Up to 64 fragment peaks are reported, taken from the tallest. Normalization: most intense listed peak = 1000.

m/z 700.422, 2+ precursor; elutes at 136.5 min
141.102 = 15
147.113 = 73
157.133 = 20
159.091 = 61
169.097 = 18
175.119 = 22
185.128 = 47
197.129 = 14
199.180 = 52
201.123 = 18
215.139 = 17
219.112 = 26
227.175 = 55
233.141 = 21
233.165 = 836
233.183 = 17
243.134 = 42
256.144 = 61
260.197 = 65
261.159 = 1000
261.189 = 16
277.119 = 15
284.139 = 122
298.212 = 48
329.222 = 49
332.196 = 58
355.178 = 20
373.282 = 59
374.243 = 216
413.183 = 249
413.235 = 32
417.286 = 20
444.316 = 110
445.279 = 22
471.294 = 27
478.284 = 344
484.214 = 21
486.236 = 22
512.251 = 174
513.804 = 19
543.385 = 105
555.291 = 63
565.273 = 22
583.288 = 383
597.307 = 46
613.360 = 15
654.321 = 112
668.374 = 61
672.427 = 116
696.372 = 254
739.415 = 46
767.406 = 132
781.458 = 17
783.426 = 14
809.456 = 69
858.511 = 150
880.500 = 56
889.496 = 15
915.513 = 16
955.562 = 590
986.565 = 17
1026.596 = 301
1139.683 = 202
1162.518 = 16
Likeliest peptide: FLIAPWEVAILK
Conf.: near certain
Could also be: none
Mods: none | Molecular formula: C71H110N14O15 | Bond coverage: 10 of 11 | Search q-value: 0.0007 | Protein's organism: Bdellovibrio bacteriovorus | Specificity: one end was not made by the enzyme
Matched peaks: 141.10 (internal-AP-CO), 147.11 (y1), 157.13 (internal-IA-CO), 159.09 (W immonium), 169.10 (internal-AP), 185.13 (internal-IA), 199.18 (internal-LI-CO), 227.18 (internal-LI), 233.17 (a2), 256.14 (internal-PW-CO), 260.20 (y2), 261.16 (b2), 284.14 (internal-PW), 298.21 (internal-LIA), 355.18 (internal-APW), 373.28 (y3), 374.24 (b3), 413.18 (internal-PWE), 417.29 (a4), 444.32 (y4), 445.28 (b4), 478.28 (y8++), 486.24 (internal-WEVA), 512.25 (internal-PWEV), 513.80 (y9++), 543.39 (y5), 583.29 (internal-PWEVA), 672.43 (y6), 696.37 (internal-PWEVAI), 858.51 (y7), 955.56 (y8), 1026.60 (y9), 1139.68 (y10)

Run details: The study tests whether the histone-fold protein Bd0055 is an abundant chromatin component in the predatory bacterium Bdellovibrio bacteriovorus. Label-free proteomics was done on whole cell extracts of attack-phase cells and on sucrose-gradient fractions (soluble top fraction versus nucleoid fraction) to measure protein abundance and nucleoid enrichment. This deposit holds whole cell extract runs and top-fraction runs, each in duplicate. Proteins were proteolysed with trypsin. Ion dissociation was performed by HCD.